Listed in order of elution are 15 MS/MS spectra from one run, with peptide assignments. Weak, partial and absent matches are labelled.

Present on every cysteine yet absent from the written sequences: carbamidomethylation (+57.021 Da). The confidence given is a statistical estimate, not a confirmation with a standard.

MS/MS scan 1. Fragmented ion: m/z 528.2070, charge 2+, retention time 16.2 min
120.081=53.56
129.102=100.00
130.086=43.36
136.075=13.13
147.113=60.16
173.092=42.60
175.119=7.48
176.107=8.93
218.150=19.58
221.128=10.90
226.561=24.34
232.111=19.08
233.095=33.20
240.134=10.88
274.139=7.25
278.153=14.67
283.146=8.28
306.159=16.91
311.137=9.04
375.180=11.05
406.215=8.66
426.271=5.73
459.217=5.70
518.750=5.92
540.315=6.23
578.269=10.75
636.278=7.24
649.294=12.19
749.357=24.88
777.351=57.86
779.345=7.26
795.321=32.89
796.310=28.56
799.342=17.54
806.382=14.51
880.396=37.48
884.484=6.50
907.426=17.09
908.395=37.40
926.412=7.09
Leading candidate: no reliable match

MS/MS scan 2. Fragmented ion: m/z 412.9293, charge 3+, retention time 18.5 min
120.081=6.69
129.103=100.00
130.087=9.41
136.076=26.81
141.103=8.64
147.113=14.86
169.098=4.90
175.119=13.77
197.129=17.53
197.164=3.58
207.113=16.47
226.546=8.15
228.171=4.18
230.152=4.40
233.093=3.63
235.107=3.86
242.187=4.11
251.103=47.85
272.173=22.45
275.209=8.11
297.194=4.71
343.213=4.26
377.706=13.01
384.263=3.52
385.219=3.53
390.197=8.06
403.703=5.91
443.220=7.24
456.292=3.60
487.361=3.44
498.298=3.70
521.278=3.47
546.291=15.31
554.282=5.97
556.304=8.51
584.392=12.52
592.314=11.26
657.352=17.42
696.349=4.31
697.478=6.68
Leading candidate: LKHEIELVKK - low
Interpreted peaks:
129.10 → y1-18
130.09 → y1-17
147.11 → y1
242.19 → b2
275.21 → y2
487.36 → y4
498.30 → y8^2

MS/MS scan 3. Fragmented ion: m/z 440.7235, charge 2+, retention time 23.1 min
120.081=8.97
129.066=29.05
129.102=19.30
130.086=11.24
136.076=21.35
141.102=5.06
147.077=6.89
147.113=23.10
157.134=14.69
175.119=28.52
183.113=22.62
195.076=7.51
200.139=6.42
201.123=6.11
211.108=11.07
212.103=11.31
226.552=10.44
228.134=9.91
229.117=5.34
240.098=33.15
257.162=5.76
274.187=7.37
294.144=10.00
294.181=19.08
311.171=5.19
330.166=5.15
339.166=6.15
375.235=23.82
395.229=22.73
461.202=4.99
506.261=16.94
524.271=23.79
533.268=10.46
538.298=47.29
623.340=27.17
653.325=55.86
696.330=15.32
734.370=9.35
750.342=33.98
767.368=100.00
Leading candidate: EQVETFK - fairly high
Modifications: none
Share of listed intensity explained: 30%
Stretches of unproven order: E1-Q2
Interpreted peaks:
120.08 → imm F
129.10 → y1-18
130.09 → y1-17
147.11 → y1
240.10 → b2-18
294.18 → y2
330.17 → internal VET
339.17 → b3-18
395.23 → y3
506.26 → y4-18
524.27 → y4
623.34 → y5
734.37 → y6-17
Probable co-eluting peptide: INDYTVR, 2+, precursor 440.73. Ions: y1 175.12, b2 228.13, y2 274.19, y3 375.24, y4 538.30, y5 653.33, y6 767.37

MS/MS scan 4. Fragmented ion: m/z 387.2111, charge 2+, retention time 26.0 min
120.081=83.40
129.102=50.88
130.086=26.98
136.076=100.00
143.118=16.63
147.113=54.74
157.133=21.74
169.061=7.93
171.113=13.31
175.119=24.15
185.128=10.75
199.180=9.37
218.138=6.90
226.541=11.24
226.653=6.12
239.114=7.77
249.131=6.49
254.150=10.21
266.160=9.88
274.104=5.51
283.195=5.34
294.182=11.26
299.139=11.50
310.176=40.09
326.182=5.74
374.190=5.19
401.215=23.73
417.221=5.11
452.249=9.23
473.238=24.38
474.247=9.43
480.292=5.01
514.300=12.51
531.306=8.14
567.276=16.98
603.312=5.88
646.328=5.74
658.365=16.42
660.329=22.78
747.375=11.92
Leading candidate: IGEQAQK - very low
Interpreted peaks:
129.10 → y1-18
130.09 → y1-17
143.12 → a2
147.11 → y1
171.11 → b2
603.31 → y5
660.33 → y6

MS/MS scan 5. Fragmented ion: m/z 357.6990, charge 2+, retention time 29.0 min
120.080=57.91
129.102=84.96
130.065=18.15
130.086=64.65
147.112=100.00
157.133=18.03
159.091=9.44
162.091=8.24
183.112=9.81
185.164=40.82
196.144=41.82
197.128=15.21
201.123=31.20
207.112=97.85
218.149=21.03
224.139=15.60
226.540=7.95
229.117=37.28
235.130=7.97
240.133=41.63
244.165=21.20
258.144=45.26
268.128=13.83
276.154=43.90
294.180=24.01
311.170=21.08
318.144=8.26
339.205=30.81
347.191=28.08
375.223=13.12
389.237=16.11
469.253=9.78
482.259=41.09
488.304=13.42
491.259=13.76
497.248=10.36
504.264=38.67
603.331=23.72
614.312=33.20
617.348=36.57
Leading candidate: no peptide assigned

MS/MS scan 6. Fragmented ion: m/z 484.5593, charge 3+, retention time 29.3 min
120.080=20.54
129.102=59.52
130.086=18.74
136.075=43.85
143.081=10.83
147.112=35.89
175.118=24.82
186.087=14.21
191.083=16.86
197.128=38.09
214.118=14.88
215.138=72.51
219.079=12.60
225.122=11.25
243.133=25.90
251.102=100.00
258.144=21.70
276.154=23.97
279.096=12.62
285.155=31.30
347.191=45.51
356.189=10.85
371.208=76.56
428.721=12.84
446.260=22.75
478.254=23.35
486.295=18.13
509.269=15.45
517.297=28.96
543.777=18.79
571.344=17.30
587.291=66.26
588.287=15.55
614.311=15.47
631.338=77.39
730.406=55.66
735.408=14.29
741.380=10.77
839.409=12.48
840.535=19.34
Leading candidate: DYSMVDGGPAQRR - fairly high
Modifications: none
Share of listed intensity explained: 33%
Stretches of unproven order: D1-Y2, G7-R12
Interpreted peaks:
136.08 → imm Y
175.12 → y1
251.10 → a2
279.10 → b2
371.21 → y7^2
428.72 → y8^2
478.25 → y9^2
543.78 → y10^2
587.29 → y11^2
839.41 → y8-17

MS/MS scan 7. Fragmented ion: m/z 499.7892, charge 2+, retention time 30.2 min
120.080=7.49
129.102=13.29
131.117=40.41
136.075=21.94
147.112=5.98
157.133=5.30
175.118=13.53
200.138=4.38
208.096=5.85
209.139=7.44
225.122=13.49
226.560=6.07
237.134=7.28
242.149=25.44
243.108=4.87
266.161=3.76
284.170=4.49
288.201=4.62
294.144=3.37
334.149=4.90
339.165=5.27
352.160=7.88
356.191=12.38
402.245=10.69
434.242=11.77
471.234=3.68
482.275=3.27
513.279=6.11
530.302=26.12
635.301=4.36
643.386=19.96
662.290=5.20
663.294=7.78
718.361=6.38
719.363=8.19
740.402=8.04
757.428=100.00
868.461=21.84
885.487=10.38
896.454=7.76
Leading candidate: LQNIQNIR - high
Modifications: none
Share of listed intensity explained: 58%
Stretches of unproven order: none
Interpreted peaks:
175.12 → y1
225.12 → b2-17
242.15 → b2
243.11 → internal QN
288.20 → y2
339.17 → b3-17
356.19 → b3
402.25 → y3
513.28 → y4-17
530.30 → y4
643.39 → y5
740.40 → y6-17
757.43 → y6
868.46 → y7-17
885.49 → y7

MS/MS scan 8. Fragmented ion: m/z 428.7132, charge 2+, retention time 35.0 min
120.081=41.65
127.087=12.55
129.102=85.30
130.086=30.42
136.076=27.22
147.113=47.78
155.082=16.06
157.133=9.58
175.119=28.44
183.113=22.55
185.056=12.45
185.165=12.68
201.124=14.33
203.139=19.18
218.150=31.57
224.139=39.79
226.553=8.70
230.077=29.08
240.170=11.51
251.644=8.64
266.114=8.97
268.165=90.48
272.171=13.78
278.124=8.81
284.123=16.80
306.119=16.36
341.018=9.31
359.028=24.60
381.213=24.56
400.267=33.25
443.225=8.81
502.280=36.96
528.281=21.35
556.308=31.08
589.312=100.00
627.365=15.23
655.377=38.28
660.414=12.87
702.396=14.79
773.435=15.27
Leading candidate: DNVFYAK - fairly high
Modifications: none
Share of listed intensity explained: 34%
Stretches of unproven order: D1-N2
Interpreted peaks:
120.08 → imm F
129.10 → y1-18
130.09 → y1-17
136.08 → imm Y
147.11 → y1
201.12 → y2-17
218.15 → y2
230.08 → b2
381.21 → y3
528.28 → y4

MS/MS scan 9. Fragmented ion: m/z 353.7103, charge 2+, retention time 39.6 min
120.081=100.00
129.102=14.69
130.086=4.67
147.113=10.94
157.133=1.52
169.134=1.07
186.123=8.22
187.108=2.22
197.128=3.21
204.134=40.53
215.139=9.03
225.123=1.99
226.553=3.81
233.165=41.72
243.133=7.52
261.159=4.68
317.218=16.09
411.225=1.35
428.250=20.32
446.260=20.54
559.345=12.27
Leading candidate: not identified

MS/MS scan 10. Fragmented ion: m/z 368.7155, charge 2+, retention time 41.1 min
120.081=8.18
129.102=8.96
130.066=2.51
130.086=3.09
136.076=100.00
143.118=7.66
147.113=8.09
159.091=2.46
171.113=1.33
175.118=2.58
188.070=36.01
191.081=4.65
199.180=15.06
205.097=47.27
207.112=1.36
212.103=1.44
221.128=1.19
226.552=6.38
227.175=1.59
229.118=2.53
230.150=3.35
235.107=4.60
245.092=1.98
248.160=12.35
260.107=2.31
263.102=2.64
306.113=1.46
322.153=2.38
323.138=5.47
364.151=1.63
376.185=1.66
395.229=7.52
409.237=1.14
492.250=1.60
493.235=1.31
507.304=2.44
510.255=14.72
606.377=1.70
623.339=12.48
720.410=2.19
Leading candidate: no reliable match

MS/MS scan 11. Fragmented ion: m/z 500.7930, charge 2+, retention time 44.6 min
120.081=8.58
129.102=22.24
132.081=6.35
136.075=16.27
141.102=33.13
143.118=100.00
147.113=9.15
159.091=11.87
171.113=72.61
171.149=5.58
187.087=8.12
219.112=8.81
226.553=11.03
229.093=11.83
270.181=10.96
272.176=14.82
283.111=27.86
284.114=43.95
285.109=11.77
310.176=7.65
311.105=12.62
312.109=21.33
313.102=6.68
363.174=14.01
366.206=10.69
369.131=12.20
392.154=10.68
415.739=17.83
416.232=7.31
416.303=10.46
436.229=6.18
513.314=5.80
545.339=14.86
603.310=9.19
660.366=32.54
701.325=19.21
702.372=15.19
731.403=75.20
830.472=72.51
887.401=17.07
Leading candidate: unidentified

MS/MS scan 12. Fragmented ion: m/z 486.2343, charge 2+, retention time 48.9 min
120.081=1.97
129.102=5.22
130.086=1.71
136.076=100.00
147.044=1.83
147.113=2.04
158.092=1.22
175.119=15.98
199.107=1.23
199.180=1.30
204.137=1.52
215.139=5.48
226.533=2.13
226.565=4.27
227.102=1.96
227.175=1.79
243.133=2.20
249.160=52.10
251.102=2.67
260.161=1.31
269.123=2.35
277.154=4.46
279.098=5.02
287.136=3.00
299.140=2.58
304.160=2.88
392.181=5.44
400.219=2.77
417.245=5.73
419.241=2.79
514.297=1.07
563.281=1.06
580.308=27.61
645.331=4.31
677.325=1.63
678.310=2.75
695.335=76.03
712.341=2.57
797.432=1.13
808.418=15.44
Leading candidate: no reliable match
Several fragments fit a peptide of similar m/z: YIDYLER, 2+, precursor 486.24. Ions: y1 175.12, b2 277.15, y2 304.16, b3 392.18, y3 417.25, y4 580.31, y5 695.34, y6 808.42

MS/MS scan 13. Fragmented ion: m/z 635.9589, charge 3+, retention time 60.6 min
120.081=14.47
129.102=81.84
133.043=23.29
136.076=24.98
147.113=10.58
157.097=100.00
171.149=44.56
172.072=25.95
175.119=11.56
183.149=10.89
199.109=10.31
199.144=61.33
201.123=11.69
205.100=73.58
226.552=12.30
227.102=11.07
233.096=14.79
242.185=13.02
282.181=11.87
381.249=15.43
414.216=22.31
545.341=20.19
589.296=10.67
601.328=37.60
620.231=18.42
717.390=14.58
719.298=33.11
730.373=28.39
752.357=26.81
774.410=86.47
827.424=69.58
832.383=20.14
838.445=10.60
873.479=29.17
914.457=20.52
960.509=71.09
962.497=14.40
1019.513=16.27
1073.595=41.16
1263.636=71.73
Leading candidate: no reliable match

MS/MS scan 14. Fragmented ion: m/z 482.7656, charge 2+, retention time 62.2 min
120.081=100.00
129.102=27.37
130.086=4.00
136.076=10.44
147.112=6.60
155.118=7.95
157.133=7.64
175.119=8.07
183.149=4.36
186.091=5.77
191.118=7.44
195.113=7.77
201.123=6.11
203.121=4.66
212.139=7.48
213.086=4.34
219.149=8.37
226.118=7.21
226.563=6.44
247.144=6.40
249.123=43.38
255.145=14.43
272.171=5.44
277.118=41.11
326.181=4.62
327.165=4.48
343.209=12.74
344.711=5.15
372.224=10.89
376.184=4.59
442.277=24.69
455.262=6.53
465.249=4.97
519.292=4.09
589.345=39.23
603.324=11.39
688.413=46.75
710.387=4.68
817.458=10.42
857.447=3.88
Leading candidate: FEVFVAPR - high
Modifications: none
Share of listed intensity explained: 68%
Stretches of unproven order: none
Interpreted peaks:
120.08 → imm F
175.12 → y1
219.15 → internal VF-28
247.14 → internal VF
249.12 → a2
255.15 → y2-17
272.17 → y2
277.12 → b2
326.18 → y3-17
343.21 → y3
344.71 → y6^2
376.18 → b3
442.28 → y4
589.35 → y5
688.41 → y6
817.46 → y7

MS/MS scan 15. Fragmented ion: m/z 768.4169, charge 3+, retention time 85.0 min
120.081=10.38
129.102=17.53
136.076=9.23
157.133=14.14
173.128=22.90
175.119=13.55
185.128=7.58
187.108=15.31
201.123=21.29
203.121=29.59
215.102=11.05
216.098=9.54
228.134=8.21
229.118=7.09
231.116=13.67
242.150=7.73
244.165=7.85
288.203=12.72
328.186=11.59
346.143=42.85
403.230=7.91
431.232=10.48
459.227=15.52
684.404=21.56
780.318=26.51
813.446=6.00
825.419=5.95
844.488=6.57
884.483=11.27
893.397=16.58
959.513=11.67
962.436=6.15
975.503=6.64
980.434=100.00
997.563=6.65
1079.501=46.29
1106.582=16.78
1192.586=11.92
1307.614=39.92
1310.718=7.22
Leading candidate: unassigned
Several fragments fit a peptide of similar m/z: MVDLVSLSEEEMR, 2+, precursor 769.37. Ions: y1 175.12, b2 231.12, b3 346.14, b4 459.23, y6 780.32, y7 893.40, y8 980.43, y9 1079.50, y10 1192.59, y11 1307.61

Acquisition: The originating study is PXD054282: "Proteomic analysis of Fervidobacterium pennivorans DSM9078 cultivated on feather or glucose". This sample is of Fervidobacterium pennivorans DSM 9078 origin. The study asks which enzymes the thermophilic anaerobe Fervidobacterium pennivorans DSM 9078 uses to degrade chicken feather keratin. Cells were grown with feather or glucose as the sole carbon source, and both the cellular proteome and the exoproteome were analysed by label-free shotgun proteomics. Conditions of this sample: strain: DSM 9078; genome: CP003260. Peptides were generated by digestion with trypsin. Spectra were acquired on Orbitrap Exploris 480.